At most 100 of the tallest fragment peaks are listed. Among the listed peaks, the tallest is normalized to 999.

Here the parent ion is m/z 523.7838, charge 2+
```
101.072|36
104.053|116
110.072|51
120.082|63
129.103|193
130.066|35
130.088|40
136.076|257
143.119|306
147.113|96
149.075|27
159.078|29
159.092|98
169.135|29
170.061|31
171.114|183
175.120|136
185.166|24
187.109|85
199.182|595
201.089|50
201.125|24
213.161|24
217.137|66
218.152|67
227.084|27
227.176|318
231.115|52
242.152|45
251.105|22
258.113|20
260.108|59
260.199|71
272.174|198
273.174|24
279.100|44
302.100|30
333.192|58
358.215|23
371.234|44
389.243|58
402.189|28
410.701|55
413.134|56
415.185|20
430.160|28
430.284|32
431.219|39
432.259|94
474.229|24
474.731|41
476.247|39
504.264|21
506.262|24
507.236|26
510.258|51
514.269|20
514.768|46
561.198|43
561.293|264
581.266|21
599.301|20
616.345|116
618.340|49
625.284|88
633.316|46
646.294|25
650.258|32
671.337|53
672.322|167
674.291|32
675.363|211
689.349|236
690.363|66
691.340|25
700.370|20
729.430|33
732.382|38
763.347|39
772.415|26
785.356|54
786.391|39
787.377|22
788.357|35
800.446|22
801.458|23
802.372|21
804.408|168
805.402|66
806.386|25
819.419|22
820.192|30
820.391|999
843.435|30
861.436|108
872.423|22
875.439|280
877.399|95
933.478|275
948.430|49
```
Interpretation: ILMQGDELK (confident)
Formula: C45H79N11O15S
Monoisotopic mass: 1045.5478 Da
Cleavages seen: 8 of 8
Protein match: Protein translocase subunit SecD (secD, A0A8S0WYV4)
Protein's organism: Acididesulfobacillus acetoxydans
Fragment matches: 101.072: imm(Q) | 104.053: imm(M) | 129.103: y1-H2O | 130.088: y1-NH3 | 147.113: y1 | 199.182: a2 | 227.176: b2 | 260.108: MQ internal | 260.199: y2 | 302.100: GDE internal | 358.215: b3 | 371.234: y3-H2O | 389.243: y3 | 402.189: y7-NH3²⁺ | 410.701: y7²⁺ | 415.185: GDEL internal | 430.160: QGDE internal | 504.264: y4 | 561.293: y5 | 671.337: y6-H2O | 672.322: y6-NH3 | 689.349: y6 | 787.377: b7 | 802.372: y7-H2O | 820.391: y7 | 933.478: y8
Further peaks fit a co-eluting peptide: AVAEGWVSAR, 2+, precursor 523.28. Ions: 171.114: b2 | 175.120: y1 | 242.152: b3 | 333.192: y3 | 432.259: y4 | 618.340: y5 | 675.363: y6 | 804.408: y7 | 875.439: y8

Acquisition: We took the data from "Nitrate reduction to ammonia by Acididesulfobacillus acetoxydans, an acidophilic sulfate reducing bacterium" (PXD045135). Sample organism: Acididesulfobacillus acetoxydans. Conditions of this sample: strain: DSM 29876; material: cells; medium: anoxic basal medium with glycerol and yeast extract; time: mid-exponential phase; treatment: nitrate as electron acceptor (20 mM nitrate). The protease here was trypsin. Instrument: Orbitrap Exploris 480, HCD.